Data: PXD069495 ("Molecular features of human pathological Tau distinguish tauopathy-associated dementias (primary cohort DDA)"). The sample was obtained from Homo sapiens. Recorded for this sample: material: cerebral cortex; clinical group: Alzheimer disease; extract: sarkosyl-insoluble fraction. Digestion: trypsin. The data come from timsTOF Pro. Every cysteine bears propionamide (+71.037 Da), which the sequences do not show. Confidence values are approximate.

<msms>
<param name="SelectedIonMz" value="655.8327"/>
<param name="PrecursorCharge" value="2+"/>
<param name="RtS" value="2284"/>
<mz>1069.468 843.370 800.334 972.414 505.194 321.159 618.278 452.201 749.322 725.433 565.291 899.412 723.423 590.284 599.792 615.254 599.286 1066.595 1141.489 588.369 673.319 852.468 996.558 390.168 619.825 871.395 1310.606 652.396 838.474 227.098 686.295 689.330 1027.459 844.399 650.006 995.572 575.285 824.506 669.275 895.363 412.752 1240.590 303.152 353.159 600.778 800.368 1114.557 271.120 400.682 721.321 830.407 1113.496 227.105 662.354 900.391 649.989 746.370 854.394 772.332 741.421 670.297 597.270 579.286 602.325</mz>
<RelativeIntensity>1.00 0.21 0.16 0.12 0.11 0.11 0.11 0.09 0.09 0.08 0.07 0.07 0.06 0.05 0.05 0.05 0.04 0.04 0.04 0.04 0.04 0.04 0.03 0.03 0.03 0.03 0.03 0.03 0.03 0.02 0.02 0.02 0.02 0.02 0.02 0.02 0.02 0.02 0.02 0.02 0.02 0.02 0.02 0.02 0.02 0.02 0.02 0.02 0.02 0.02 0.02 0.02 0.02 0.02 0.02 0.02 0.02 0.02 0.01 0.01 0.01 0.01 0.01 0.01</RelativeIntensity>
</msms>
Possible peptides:
1. LKPEYDIMCK (99%)
Molecular formula: C58H95N13O17S2; Intensity explained: 60%; Bond coverage: 7 of 9; From protein: Obg-like ATPase 1 (OLA1, Q9NTK5)
Annotated peaks: [(321.16, "y2+"), (452.20, "y3+"), (565.29, "y4+"), (843.37, "y6+"), (972.41, "y7+"), (1069.47, "y8+"), (599.29, "y9++"), (746.37, "b6+"), (590.28, "y9-H2O++"), (227.11, "internal PE"), (390.17, "internal PEY"), (505.19, "internal PEYD"), (618.28, "internal PEYDI"), (749.32, "internal PEYDIM"), (599.79, "y9++ iso1")]